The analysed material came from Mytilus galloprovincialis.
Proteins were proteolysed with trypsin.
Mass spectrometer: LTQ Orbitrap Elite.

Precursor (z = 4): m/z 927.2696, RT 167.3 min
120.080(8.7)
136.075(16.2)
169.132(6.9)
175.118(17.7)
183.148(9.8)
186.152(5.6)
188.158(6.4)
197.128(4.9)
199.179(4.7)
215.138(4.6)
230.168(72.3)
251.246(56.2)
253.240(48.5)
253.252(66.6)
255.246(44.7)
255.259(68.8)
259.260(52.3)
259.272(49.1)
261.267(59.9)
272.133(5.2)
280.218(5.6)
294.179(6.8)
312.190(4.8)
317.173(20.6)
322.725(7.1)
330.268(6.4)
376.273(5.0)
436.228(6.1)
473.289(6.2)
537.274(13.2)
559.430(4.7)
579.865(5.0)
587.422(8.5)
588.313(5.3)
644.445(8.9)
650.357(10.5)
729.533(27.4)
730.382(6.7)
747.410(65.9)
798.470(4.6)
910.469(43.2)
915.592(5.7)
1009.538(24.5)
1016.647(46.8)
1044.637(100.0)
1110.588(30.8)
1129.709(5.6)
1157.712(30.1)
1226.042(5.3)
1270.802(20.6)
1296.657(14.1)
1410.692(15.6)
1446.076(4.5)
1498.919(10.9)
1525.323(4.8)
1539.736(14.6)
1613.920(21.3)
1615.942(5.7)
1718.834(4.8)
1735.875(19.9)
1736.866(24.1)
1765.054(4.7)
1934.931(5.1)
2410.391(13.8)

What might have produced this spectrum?
(tmt)-K(tmt)GITGEILLDDK(tmt)PVENWTVYPLTFNR (confidence 0.99)

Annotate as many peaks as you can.
1044.637  b6
230.168  whole tag
747.410  y6
1016.647  a6
910.469  y7
1110.588  y9
1157.712  b7
729.533  a3
1009.538  y8
1736.866  y14 M+1
1613.920  b11
1270.802  b8
317.173  y5-NH3++
1735.875  y14
175.118  y1
136.075  imm. Y
1410.692  y11
1539.736  y12
1296.657  y10
2410.391  b16
537.274  y4
1498.919  b10
650.357  y5
644.445  b2
120.080  imm. F
587.422  b1
322.725  b2++
169.132  int. PV-CO
294.179  int. PLT-H2O
730.382  y6-NH3
473.289  int. DK(tmt)
436.228  y3
915.592  b5
588.313  int. DDK(tmt)
272.133  y2-NH3
197.128  int. PV
1718.834  y14-NH3
312.190  int. PLT
559.430  a1
215.138  int. IT
798.470  b11-H2O++

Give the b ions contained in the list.
b1, b2, b5, b6, b7, b8, b10, b11 and b16.

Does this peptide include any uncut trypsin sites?
The missed-cleavage count is 1, with no cut after K1.

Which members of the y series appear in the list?
y1, y3, y4, y5, y6, y7, y8, y9, y10, y11, y12 and y14.

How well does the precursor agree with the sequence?
Expected m/z 927.2760; deviation -6.9 ppm.